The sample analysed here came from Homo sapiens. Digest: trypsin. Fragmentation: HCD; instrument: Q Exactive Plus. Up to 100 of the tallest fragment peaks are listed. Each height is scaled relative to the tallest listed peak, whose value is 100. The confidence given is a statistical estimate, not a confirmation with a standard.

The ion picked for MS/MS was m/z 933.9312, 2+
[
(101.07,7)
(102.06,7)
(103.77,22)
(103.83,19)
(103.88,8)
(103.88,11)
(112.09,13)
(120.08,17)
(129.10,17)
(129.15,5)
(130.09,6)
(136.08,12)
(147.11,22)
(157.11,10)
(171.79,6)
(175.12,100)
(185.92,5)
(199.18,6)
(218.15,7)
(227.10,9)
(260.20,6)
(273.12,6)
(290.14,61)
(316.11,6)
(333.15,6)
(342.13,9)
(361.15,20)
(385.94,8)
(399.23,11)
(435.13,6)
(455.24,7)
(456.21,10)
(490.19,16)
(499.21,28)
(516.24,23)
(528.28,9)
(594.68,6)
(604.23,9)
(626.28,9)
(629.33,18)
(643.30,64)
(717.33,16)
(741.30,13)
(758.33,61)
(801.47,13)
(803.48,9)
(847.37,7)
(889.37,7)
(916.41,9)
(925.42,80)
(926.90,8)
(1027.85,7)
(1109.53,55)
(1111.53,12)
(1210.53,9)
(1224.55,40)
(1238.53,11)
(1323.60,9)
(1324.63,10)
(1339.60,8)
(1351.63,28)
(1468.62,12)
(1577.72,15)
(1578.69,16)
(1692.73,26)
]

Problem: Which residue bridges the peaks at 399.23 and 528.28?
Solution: Gap of 129.05 observed, consistent with residue mass 129.04 for glutamate (E).

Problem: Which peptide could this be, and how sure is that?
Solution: RLEEDDMYSVLPEDR, probability 99%

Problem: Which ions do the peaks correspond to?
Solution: 102.06 = immonium E, 112.09 = immonium R-NH3, 136.08 = immonium Y, 157.11 = y_1-H2O+, 175.12 = y_1+, 227.10 = internal-PE, 273.12 = y_2-NH3+, 290.14 = y_2+, 342.13 = internal-PED, 399.23 = b_3+, 499.21 = y_4-NH3+, 516.24 = y_4+, 528.28 = b_4+, 626.28 = b_5-NH3+, 629.33 = y_5+, 643.30 = b_5+, 741.30 = b_6-NH3+, 758.33 = b_6+, 847.37 = y_14-NH3++, 889.37 = b_7+, 925.42 = parent-NH3++, 1109.53 = y_9+, 1210.53 = a_10+, 1224.55 = y_10+, 1238.53 = b_10+, 1339.60 = y_11+, 1351.63 = b_11+, 1468.62 = y_12+, 1577.72 = b_13+, 1692.73 = b_14+

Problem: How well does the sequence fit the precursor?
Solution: Calculation gives m/z 933.9305, hence an error of +0.7 ppm.